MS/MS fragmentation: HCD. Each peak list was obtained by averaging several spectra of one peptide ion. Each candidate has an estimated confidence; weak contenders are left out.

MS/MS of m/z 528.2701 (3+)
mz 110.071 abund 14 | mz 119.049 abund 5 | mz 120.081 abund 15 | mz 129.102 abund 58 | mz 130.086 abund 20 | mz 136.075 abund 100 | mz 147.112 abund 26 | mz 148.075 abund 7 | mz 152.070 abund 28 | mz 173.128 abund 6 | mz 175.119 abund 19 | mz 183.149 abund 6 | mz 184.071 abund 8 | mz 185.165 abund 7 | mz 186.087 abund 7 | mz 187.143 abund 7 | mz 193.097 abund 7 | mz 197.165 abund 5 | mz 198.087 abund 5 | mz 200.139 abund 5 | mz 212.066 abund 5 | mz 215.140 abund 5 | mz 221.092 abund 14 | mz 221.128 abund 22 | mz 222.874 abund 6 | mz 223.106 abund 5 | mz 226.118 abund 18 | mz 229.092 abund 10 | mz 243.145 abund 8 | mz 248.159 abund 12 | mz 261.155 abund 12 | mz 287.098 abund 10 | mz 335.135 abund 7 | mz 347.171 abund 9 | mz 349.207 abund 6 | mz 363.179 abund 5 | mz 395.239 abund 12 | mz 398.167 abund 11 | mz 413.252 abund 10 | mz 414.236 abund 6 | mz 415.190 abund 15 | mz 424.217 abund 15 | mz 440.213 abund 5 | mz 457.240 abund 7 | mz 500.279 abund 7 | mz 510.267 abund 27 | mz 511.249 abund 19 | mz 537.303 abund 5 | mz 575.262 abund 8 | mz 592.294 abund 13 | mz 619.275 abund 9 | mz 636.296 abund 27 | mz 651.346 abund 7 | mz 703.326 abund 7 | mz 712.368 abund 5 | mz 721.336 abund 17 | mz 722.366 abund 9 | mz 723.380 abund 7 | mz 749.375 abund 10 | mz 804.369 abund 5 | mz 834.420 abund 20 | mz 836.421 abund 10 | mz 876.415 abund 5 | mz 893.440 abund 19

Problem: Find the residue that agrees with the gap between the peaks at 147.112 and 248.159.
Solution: The match is threonine (T): gap 101.047, residue mass 101.048.

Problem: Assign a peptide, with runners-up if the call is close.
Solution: KAEQY(ox)LLENETTK
Confidence: firm, 99%

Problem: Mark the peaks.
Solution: y1-H2O+ at 129.102 | y1-NH3+ at 130.086 | imm. Y at 136.075 | y1+ at 147.112 | b2+ at 200.139 | y2+ at 248.159 | y3+ at 349.207 | b4-NH3+ at 440.213 | b4+ at 457.240 | y5-NH3+ at 575.262 | y5+ at 592.294 | b5-NH3+ at 619.275 | b5+ at 636.296 | y6-H2O+ at 703.326 | y6+ at 721.336 | b6+ at 749.375 | y7+ at 834.420

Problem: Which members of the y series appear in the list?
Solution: y1, y2, y3, y5, y6 and y7.

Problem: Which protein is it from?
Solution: Aspartate aminotransferase (aspC, P00509), residues 51 to 63.